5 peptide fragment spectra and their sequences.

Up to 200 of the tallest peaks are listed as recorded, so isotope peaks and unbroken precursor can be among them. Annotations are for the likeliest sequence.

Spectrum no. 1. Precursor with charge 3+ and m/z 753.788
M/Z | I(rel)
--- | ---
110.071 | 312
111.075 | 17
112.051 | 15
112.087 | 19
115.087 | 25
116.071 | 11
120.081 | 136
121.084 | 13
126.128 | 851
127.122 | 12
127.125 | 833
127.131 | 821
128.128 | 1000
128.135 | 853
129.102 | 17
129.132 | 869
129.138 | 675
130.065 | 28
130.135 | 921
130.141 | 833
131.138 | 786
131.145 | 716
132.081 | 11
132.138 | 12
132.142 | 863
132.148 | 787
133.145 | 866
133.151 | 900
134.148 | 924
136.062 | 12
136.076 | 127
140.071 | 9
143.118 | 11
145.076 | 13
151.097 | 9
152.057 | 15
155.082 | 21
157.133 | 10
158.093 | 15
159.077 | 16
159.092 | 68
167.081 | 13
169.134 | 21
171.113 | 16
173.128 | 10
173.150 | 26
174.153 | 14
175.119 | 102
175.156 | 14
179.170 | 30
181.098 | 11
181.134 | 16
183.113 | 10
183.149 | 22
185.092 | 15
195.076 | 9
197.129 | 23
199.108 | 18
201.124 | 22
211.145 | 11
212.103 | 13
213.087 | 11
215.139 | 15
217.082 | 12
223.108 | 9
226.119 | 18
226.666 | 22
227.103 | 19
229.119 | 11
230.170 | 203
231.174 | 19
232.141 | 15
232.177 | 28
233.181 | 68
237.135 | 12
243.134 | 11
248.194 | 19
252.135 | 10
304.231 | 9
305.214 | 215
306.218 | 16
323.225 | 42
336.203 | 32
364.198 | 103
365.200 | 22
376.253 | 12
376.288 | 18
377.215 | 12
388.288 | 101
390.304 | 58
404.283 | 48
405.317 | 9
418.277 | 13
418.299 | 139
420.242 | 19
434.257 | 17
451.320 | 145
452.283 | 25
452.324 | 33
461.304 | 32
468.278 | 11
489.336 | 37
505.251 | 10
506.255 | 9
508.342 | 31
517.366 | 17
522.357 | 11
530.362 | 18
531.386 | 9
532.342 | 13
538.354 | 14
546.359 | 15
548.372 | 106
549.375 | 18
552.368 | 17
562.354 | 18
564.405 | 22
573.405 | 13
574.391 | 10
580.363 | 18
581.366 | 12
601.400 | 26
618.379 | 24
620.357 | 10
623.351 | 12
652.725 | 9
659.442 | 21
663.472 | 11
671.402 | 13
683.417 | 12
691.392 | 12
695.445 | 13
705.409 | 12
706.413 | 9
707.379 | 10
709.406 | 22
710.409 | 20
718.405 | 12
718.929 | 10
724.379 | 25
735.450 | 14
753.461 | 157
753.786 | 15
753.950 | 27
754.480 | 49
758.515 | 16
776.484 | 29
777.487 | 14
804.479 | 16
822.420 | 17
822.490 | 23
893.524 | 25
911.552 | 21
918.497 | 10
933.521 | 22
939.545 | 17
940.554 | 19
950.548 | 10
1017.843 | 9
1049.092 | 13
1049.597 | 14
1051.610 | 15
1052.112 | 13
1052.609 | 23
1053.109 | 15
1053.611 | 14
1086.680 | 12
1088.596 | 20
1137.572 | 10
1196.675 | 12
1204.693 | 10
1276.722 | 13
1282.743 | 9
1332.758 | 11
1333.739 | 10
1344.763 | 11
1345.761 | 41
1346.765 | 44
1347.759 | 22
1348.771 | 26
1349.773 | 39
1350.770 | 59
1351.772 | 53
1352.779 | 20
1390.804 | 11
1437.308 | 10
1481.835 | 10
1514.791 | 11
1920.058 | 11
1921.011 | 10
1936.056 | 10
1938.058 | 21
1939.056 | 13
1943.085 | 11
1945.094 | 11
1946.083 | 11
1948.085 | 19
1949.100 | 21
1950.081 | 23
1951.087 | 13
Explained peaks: 451.320 -> y1, 580.363 -> y2, 709.406 -> y3, 822.490 -> y4, 893.524 -> y5, 418.299 -> b1, 489.336 -> b2, 618.379 -> b3, 705.409 -> b4, 804.479 -> b5, 933.521 -> b6, 683.417 -> b7 2+, 718.929 -> b8 2+, 562.354 -> y2-H2O, 691.392 -> y3-H2O, 390.304 -> a1, 776.484 -> a5, 305.214 -> whole tag, 126.128 -> tag reporter, 127.122 -> tag reporter, 127.125 -> tag reporter, 127.131 -> tag reporter, 128.128 -> tag reporter, 128.135 -> tag reporter, 129.132 -> tag reporter, 129.138 -> tag reporter, 130.135 -> tag reporter, 130.141 -> tag reporter, 131.138 -> tag reporter, 131.145 -> tag reporter, 132.138 -> tag reporter, 132.142 -> tag reporter, 132.148 -> tag reporter, 133.145 -> tag reporter, 133.151 -> tag reporter, 134.148 -> tag reporter, 306.218 -> whole tag isotope, 452.324 -> y1 isotope, 581.366 -> y2 isotope, 706.413 -> b4 isotope, 710.409 -> y3 isotope, 777.487 -> a5 isotope
ID: (tmtpro)-LAESVEK(tmtpro)AIEEK(tmtpro) via the M+1 peak
Chance of being right: 0.99
Modified residues: a TMTpro tag on the N-terminus, a TMTpro tag on K7 and a TMTpro tag on K12; Matched intensity: 78%; Bond coverage: 11 of 11; Precursor neutral mass: 2258.342 Da (M+1 peak); Residues whose order the peaks leave open: none

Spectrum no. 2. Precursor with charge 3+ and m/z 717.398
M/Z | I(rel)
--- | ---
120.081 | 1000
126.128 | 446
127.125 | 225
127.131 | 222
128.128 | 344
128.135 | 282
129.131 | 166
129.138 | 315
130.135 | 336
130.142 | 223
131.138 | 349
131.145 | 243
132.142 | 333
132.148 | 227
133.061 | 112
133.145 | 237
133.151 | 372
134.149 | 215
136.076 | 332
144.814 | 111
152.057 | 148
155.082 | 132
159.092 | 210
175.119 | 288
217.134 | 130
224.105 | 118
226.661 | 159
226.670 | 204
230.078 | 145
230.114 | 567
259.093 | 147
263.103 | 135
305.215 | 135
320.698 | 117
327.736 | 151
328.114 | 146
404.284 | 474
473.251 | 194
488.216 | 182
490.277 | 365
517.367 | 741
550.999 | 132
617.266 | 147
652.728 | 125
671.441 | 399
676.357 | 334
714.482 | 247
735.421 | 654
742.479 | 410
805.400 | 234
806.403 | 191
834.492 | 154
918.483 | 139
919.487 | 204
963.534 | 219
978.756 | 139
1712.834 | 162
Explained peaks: 175.119 -> y1, 490.277 -> y4, 676.357 -> y5, 805.400 -> y6, 918.483 -> y7, 404.284 -> b1, 517.367 -> b2, 671.441 -> b4, 742.479 -> b5, 473.251 -> y4-NH3, 714.482 -> a5, 155.082 -> PG internal, 230.078 -> DN internal, 263.103 -> FD internal, 488.216 -> PGAFD internal, 120.081 -> imm. F, 159.092 -> imm. W, 305.215 -> whole tag, 126.128 -> tag reporter, 127.125 -> tag reporter, 127.131 -> tag reporter, 128.128 -> tag reporter, 128.135 -> tag reporter, 129.131 -> tag reporter, 129.138 -> tag reporter, 130.135 -> tag reporter, 130.142 -> tag reporter, 131.138 -> tag reporter, 131.145 -> tag reporter, 132.142 -> tag reporter, 132.148 -> tag reporter, 133.145 -> tag reporter, 133.151 -> tag reporter, 134.149 -> tag reporter, 806.403 -> y6 isotope, 919.487 -> y7 isotope
ID: (tmtpro)-VLPGAFDNLLEWPFAR via the M+1 peak
Chance of being right: 0.98
Modified residues: a TMTpro tag on the N-terminus; Matched intensity: 72%; Bond coverage: 9 of 15; Precursor neutral mass: 2149.172 Da (M+1 peak); Residues whose order the peaks leave open: P3-G4, F6-L9, P13-A15

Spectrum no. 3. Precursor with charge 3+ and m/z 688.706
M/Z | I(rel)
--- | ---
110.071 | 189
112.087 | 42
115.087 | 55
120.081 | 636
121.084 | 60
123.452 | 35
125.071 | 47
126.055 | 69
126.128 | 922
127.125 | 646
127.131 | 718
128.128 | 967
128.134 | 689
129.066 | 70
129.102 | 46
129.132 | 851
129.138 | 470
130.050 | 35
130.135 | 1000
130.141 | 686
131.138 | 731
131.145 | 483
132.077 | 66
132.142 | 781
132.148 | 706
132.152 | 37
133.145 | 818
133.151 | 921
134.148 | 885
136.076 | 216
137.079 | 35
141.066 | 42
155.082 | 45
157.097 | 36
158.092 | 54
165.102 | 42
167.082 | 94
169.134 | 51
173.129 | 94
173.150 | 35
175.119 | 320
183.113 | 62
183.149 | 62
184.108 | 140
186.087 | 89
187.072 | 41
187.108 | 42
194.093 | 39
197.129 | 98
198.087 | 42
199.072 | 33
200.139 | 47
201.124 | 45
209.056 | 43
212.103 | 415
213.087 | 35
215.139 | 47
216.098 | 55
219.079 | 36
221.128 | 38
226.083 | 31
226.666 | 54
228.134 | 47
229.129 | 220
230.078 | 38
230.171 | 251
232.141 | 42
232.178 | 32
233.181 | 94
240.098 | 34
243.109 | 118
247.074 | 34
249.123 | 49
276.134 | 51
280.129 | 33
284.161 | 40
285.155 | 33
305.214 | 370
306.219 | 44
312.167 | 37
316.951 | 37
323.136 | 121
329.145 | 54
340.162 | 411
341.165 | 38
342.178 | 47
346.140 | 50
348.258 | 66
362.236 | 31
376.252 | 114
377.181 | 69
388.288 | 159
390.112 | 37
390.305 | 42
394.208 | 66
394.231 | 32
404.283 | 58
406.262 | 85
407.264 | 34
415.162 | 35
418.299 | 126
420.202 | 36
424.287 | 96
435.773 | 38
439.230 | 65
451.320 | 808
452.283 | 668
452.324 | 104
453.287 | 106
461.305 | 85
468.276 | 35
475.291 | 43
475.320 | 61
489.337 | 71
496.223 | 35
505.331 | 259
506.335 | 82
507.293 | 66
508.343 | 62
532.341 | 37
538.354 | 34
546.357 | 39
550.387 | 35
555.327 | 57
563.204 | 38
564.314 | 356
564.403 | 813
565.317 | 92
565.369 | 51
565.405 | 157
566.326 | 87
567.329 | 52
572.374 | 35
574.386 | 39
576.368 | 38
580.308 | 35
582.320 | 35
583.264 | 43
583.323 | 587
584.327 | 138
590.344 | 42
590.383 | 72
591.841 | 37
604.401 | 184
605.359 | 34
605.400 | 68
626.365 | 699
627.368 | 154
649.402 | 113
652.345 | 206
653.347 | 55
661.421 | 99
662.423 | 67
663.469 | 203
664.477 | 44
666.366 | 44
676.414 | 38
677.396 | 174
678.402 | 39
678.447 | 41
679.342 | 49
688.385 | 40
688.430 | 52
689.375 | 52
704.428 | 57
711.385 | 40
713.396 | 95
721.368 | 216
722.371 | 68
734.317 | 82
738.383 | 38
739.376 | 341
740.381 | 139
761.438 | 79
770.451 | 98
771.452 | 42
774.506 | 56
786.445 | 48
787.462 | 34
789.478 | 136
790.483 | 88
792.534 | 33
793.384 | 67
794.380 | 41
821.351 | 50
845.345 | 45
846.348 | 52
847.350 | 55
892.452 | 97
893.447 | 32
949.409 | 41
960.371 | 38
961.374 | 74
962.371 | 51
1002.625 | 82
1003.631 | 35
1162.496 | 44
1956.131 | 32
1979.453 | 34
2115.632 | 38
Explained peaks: 451.320 -> y1, 564.403 -> y2, 663.469 -> y3, 1002.625 -> y6, 452.283 -> b1, 583.323 -> b2, 734.317 -> b3, 821.351 -> b4, 949.409 -> b5, 774.506 -> y4-NH3, 424.287 -> a1, 555.327 -> a2, 340.162 -> PNQ internal, 342.178 -> NQV internal, 439.230 -> PNQV internal, 120.081 -> imm. F, 305.214 -> whole tag, 126.128 -> tag reporter, 127.125 -> tag reporter, 127.131 -> tag reporter, 128.128 -> tag reporter, 128.134 -> tag reporter, 129.132 -> tag reporter, 129.138 -> tag reporter, 130.135 -> tag reporter, 130.141 -> tag reporter, 131.138 -> tag reporter, 131.145 -> tag reporter, 132.142 -> tag reporter, 132.148 -> tag reporter, 132.152 -> tag reporter, 133.145 -> tag reporter, 133.151 -> tag reporter, 134.148 -> tag reporter, 121.084 -> imm. F isotope, 306.219 -> whole tag isotope, 341.165 -> PNQ internal isotope, 452.324 -> y1 isotope, 453.287 -> b1 isotope, 565.405 -> y2 isotope, 584.327 -> b2 isotope, 664.477 -> y3 isotope, 1003.631 -> y6 isotope
ID: (tmtpro)-FMC(triox)SQLPNQVLK(tmtpro)
Chance of being right: 0.90
Modified residues: a TMTpro tag on the N-terminus, trioxidation on C3 and a TMTpro tag on K12; Matched intensity: 60%; Bond coverage: 9 of 11; Precursor neutral mass: 2063.096 Da; Residues whose order the peaks leave open: P7-Q9

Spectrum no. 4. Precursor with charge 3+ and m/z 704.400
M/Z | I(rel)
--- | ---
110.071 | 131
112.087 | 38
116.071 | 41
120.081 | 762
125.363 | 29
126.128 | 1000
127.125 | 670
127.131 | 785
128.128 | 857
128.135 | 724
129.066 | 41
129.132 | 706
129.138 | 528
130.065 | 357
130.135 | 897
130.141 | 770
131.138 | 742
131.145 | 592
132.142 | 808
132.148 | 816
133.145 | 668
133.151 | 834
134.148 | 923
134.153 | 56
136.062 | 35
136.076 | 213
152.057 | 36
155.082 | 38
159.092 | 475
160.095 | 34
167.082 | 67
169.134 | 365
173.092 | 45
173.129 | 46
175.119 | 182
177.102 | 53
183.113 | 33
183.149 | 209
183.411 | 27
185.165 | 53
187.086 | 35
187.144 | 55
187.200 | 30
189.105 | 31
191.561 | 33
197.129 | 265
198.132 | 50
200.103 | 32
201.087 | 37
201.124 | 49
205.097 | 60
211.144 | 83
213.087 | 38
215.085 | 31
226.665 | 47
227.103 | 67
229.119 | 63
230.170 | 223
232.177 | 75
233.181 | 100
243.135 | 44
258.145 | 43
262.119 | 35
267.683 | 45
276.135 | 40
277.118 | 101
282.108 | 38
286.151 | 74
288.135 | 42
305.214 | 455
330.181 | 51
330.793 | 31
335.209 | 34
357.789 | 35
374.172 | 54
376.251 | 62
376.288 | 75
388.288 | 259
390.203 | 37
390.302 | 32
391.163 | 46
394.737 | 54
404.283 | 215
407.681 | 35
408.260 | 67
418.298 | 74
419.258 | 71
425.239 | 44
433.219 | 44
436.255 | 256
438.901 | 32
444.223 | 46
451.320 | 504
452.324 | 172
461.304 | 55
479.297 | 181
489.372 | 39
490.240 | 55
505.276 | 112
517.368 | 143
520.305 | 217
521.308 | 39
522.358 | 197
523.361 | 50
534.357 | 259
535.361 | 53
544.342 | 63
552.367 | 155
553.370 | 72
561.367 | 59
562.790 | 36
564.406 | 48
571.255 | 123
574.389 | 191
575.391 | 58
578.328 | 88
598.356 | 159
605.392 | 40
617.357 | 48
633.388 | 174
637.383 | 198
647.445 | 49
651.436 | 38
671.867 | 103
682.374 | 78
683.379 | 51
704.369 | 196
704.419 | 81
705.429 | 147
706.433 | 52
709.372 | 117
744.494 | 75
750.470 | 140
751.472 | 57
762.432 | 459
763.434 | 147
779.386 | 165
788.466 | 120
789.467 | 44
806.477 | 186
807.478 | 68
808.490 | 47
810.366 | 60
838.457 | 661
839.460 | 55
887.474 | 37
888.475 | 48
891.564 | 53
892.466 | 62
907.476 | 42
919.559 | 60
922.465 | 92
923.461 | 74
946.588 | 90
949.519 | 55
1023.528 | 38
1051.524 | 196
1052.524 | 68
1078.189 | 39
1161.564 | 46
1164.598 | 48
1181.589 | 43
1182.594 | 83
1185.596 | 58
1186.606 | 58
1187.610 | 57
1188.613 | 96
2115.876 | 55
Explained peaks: 451.320 -> y1, 522.358 -> y2, 637.383 -> y3, 750.470 -> y4, 946.588 -> y6, 419.258 -> b1, 520.305 -> b2, 633.388 -> b3, 762.432 -> b4, 1051.524 -> b6, 1164.598 -> b7, 605.392 -> a3, 1023.528 -> a6, 425.239 -> PVID internal, 159.092 -> imm. W, 305.214 -> whole tag, 126.128 -> tag reporter, 127.125 -> tag reporter, 127.131 -> tag reporter, 128.128 -> tag reporter, 128.135 -> tag reporter, 129.132 -> tag reporter, 129.138 -> tag reporter, 130.135 -> tag reporter, 130.141 -> tag reporter, 131.138 -> tag reporter, 131.145 -> tag reporter, 132.142 -> tag reporter, 132.148 -> tag reporter, 133.145 -> tag reporter, 133.151 -> tag reporter, 134.148 -> tag reporter, 134.153 -> tag reporter, 160.095 -> imm. W isotope, 452.324 -> y1 isotope, 521.308 -> b2 isotope, 523.361 -> y2 isotope, 751.472 -> y4 isotope, 763.434 -> b4 isotope, 1052.524 -> b6 isotope
ID: (tmtpro)-NTLEWCLPVIDAK(tmtpro) via the M+1 peak
Chance of being right: 0.99
Modified residues: a TMTpro tag on the N-terminus and a TMTpro tag on K13; Matched intensity: 58%; Bond coverage: 10 of 12; Precursor neutral mass: 2110.178 Da (M+1 peak); Residues whose order the peaks leave open: W5-C6, P8-V9

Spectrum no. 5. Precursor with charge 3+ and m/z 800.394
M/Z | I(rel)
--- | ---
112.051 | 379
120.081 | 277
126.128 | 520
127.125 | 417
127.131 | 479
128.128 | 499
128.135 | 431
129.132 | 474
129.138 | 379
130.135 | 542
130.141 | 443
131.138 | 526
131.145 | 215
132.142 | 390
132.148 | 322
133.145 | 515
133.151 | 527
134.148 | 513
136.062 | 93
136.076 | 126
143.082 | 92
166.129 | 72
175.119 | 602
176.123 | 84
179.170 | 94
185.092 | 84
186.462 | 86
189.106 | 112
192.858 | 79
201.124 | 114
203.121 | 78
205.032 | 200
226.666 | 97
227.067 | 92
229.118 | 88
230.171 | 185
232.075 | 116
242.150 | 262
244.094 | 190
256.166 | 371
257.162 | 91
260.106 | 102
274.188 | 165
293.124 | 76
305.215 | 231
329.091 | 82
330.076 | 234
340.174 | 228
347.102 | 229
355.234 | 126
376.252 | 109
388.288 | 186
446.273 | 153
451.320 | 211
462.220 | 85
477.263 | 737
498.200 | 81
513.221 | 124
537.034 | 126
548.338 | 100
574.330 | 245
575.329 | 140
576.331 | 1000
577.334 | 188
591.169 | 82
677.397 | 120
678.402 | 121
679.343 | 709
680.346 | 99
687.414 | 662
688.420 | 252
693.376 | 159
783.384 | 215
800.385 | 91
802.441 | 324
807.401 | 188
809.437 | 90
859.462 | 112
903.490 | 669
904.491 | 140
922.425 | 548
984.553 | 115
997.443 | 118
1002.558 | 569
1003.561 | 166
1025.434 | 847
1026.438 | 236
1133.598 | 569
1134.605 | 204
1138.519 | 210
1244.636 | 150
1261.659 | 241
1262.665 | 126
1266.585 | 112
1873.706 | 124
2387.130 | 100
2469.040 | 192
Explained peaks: 175.119 -> y1, 274.188 -> y2, 446.273 -> y4, 574.330 -> y5, 687.414 -> y6, 802.441 -> y7, 903.490 -> y8, 1002.558 -> y9, 1133.598 -> y10, 1261.659 -> y11, 477.263 -> b2, 576.331 -> b3, 679.343 -> b4, 807.401 -> b5, 922.425 -> b6, 1025.434 -> b7, 1138.519 -> b8, 1266.585 -> b9, 257.162 -> y2-NH3, 984.553 -> y9-H2O, 1244.636 -> y11-NH3, 548.338 -> a3, 997.443 -> a7, 201.124 -> VT internal, 229.118 -> DI internal, 232.075 -> CQ internal, 242.150 -> IQ internal, 244.094 -> QD internal, 260.106 -> QM internal, 347.102 -> CQD internal, 305.215 -> whole tag, 126.128 -> tag reporter, 127.125 -> tag reporter, 127.131 -> tag reporter, 128.128 -> tag reporter, 128.135 -> tag reporter, 129.132 -> tag reporter, 129.138 -> tag reporter, 130.135 -> tag reporter, 130.141 -> tag reporter, 131.138 -> tag reporter, 131.145 -> tag reporter, 132.142 -> tag reporter, 132.148 -> tag reporter, 133.145 -> tag reporter, 133.151 -> tag reporter, 134.148 -> tag reporter, 176.123 -> y1 isotope, 575.329 -> y5 isotope, 577.334 -> b3 isotope, 680.346 -> b4 isotope, 688.420 -> y6 isotope, 904.491 -> y8 isotope, 1003.561 -> y9 isotope, 1026.438 -> b7 isotope, 1134.605 -> y10 isotope, 1262.665 -> y11 isotope
ID: (tmtpro)-GDVCQDCIQMVTDIQTAVR
Chance of being right: 0.99
Modified residues: a TMTpro tag on the N-terminus; Matched intensity: 78%; Bond coverage: 16 of 18; Precursor neutral mass: 2398.160 Da; Residues whose order the peaks leave open: G1-D2, T16-A17

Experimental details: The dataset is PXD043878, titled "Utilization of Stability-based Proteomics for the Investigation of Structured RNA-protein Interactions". Taxon: Homo sapiens. Digest: trypsin. Acquired on Orbitrap Exploris 480 with HCD.